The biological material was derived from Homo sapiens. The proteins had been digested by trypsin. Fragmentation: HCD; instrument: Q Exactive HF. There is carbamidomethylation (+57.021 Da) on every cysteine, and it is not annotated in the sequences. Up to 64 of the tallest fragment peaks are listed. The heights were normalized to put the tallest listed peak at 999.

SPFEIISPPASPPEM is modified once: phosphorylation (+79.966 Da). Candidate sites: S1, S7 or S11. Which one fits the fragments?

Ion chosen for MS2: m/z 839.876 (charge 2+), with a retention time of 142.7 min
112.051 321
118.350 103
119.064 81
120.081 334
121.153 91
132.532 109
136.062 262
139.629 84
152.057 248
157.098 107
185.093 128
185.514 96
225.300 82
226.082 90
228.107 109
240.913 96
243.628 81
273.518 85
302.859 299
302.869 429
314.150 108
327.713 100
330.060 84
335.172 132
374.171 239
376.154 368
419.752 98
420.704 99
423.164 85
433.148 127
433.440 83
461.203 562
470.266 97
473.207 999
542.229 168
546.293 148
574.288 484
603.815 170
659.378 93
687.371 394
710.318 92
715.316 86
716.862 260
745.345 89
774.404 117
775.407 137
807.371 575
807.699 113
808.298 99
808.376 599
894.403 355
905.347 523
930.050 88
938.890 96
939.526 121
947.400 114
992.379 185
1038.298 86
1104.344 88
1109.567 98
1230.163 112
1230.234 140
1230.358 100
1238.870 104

When tested against b(7) at 774.404, y(7) at 808.298 and y(8) at 905.347, the placement at S11 holds and the placement at S7 does not. S11 accounts for b(4) at 461.203, b(5) at 574.288 and y(8) at 905.347, which S1 cannot do. The site is S11, and the peptide is written SPFEIISPPAS[+79.9663]PPEM.

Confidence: very high, 99%
Explained peaks:
120.081,Imm-F
157.098,a(2)
185.093,b(2)
314.150,b(3)-H2O
374.171,internal-PFE
376.154,y(3)
433.148,internal-PPAS[+79.9663]
461.203,b(4)
473.207,y(4)
542.229,y(5)-H3PO4
546.293,a(5)
574.288,b(5)
659.378,a(6)
687.371,b(6)
710.318,y(7)-H3PO4
774.404,b(7)
807.371,y(8)-H3PO4
808.298,y(7)
808.376,y(8)-H3PO4 iso1
894.403,y(9)-H3PO4
905.347,y(8)
992.379,y(9)